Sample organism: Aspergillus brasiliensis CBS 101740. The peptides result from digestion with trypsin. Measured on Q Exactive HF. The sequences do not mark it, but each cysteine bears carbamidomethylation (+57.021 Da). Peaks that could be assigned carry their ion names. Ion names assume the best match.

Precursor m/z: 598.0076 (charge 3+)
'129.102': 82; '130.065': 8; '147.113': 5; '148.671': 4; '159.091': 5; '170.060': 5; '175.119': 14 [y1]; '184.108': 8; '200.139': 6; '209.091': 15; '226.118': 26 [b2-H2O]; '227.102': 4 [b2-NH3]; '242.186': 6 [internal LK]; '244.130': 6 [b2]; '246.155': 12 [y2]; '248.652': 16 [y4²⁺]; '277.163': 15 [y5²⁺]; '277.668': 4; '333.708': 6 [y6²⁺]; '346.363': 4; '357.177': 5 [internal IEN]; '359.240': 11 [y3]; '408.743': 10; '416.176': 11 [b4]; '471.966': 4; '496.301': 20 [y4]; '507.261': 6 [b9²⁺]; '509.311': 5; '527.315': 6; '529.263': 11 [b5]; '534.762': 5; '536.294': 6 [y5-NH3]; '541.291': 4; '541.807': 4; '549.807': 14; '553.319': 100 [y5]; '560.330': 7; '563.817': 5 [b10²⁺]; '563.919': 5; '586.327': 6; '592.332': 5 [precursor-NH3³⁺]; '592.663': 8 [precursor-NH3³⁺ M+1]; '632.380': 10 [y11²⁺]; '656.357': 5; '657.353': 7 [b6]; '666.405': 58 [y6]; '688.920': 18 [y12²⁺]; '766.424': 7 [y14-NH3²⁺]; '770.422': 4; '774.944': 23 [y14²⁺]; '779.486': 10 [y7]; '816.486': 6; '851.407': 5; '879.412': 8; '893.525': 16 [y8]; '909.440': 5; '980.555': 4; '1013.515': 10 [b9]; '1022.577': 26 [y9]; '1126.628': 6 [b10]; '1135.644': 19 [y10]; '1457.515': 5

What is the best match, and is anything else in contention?
DKGDLKIENLLGHLAR
Conf.: almost certain, 98%

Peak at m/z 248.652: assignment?
You are looking at y4²⁺ at m/z 248.652, which corresponds to the last 4 residues (HLAR), charge 2+.

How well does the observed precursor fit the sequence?
The error is +0.4 ppm relative to the theoretical m/z of 598.0074.